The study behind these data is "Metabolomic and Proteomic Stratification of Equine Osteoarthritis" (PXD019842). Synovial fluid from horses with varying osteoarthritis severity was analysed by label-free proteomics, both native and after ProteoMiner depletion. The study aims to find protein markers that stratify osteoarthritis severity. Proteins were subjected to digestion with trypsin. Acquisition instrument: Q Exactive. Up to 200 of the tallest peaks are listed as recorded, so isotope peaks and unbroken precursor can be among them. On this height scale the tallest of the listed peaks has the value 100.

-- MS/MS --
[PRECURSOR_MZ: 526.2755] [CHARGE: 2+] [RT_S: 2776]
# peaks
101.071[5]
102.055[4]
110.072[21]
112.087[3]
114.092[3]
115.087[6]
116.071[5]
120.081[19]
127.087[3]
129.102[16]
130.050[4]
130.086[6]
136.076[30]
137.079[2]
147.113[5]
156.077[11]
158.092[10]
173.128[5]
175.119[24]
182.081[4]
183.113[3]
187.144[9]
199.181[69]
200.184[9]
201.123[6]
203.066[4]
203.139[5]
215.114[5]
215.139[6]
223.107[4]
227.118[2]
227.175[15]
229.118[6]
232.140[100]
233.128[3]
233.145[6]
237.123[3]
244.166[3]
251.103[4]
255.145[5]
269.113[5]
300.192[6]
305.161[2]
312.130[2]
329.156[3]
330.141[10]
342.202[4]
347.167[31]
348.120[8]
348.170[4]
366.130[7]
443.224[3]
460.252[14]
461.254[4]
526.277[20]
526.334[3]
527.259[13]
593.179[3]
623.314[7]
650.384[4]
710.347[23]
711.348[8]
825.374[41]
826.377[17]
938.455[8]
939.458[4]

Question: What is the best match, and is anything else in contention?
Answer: LLDSYIDGR (prob. 99%)

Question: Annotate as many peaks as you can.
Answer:
y1: 175.119
y2: 232.140
y3: 347.167
y4: 460.252
y5: 623.314
y6: 710.347
y7: 825.374
y8: 938.455
b2: 227.175
b3: 342.202
y1-NH3: 158.092
y2-NH3: 215.114
y3-H2O: 329.156
y3-NH3: 330.141
y4-NH3: 443.224
a2: 199.181
parent++: 526.277
internal LD-CO: 201.123
internal DS: 203.066
internal SY-CO: 223.107
internal LD: 229.118
internal SY: 251.103
internal DSY-H2O: 348.120
internal DSY: 366.130
immonium R-NH3: 112.087
immonium Y: 136.076
immonium Y isotope: 137.079
a2 isotope: 200.184
y2 isotope: 233.145
y3 isotope: 348.170
y4 isotope: 461.254
y6 isotope: 711.348
y7 isotope: 826.377
y8 isotope: 939.458